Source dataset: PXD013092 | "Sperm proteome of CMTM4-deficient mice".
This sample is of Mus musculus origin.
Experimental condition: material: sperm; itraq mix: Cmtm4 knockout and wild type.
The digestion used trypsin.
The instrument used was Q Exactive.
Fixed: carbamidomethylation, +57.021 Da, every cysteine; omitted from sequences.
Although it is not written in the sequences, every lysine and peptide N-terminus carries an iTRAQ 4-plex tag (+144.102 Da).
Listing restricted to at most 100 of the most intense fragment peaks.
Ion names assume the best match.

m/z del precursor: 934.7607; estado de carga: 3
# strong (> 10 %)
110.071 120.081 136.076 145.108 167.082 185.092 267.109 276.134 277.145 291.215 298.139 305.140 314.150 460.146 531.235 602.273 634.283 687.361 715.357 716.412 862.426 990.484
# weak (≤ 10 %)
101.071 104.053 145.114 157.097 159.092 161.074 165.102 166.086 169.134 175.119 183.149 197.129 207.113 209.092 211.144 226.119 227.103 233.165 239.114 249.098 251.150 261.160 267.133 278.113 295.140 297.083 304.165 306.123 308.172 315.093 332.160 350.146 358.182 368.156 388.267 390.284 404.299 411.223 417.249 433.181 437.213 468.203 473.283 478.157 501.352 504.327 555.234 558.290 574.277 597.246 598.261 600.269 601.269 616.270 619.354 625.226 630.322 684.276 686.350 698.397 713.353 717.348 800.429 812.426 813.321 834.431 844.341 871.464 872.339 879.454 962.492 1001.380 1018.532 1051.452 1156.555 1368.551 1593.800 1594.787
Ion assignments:
| m/z | ion |
|---|---|
| 166.09 | y1 +F |
| 267.13 | y2 +T |
| 634.28 | y5 +HET |
| 1051.45 | y9 |
| 1368.55 | y12 +GME |
| 305.14 | b1 +C |
| 531.24 | b3 +PE |
| 602.27 | b4 +A |
| 715.36 | b5 +L |
| 862.43 | b6 +F |
| 990.48 | b7 +Q |
| 616.27 | y5-H2O |
| 1156.56 | b9-H2O |
| 277.15 | a1 |
| 574.28 | a4 |
| 687.36 | a5 |
| 834.43 | a6 |
| 962.49 | a7 |
| 157.10 | int(PS-CO) |
| 167.08 | int(PS-H2O) |
| 185.09 | int(PS) |
| 209.09 | int(PE-H2O) |
| 226.12 | int(QP) |
| 227.10 | int(PE) |
| 233.17 | int(LF-CO) |
| 239.11 | int(HE-CO) |
| 249.10 | int(HE-H2O) |
| 251.15 | int(IH) |
| 261.16 | int(LF) |
| 267.11 | int(HE) |
| 276.13 | int(FQ) |
| 298.14 | int(PEA) |
| 308.17 | int(GIH) |
| 314.15 | int(PSF-H2O) |
| 332.16 | int(PSF) |
| 350.15 | int(HET-H2O) |
| 368.16 | int(HET) |
| 411.22 | int(PEAL) |
| 437.21 | int(GIHE) |
| 468.20 | int(CGIH) |
| 558.29 | int(PEALF) |
| 686.35 | int(PEALFQ) |
| 101.07 | Q immonium |
| 104.05 | M immonium |
| 110.07 | H immonium |
| 120.08 | F immonium |
| 145.11 | cleaved tag |
Candidate sequences:
1. CPEALFQPSFLGMESCGIHETTF: very high, 99%
Modified residues: only the fixed ones
Mass error: -0.7 ppm
Share of listed intensity explained: 72%
Backbone bonds with an ion: 11 of 22
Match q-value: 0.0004
Observed mass: 2801.260 Da
Peptide ends: one end was not made by the enzyme
Residues whose order the peaks leave open: P2-E3, P8-L11, G12-E14, S15-I18, H19-T21